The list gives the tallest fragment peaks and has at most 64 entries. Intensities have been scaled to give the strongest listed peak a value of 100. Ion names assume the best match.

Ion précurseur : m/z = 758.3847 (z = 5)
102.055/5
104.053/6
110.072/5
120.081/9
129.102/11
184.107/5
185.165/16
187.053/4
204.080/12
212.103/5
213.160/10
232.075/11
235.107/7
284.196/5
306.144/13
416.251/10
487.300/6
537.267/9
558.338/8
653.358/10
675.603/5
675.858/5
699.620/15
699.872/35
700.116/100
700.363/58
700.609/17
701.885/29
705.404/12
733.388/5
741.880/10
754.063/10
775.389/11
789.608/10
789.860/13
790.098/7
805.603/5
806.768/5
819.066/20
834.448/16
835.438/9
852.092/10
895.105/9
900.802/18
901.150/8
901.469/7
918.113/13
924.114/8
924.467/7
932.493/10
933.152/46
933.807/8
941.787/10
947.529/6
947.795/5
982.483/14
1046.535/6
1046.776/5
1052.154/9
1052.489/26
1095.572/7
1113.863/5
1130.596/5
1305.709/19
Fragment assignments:
- 487.30: y4+
- 558.34: y5+
- 705.40: y6+
- 834.45: y7+
- 947.53: y8+
- 982.48: y18++
- 675.86: b13++
- 775.39: b22+++
- 819.07: b23+++
- 852.09: b24+++
- 895.11: b25+++
- 924.11: b26+++
- 947.80: b27+++
- 102.06: immonium E
- 104.05: immonium M
- 110.07: immonium H
- 120.08: immonium F
Call: IGSNHGSLSDRILNRFGDTPEGMVESAIEFAQIAR
Reliability: 90%
Molecular formula: C162H259N49O54S; Calculated monoisotopic mass: 3786.8748 Da; Error: +3.3 ppm; Share of listed intensity explained: 19%; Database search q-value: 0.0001; Source protein: 4-hydroxy-3-methylbut-2-en-1-yl diphosphate synthase (flavodoxin) (ispG, B2UKT9); Protein positions: 164-198; Observed mass: 3786.887 Da; Residues whose order the peaks leave open: I1-L13, N14-G17, D18-G22, Q32-R35

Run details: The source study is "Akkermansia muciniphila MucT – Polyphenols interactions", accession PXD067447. Species sampled: Akkermansia muciniphila ATCC BAA-835. Conditions of this sample: strain: MucT (ATCC BAA-835); material: cells; medium: basal medium; treatment: vehicle control; time: 12 h. The proteins underwent trypsin digestion. Which instrument and fragmentation? Orbitrap Exploris 480 and HCD.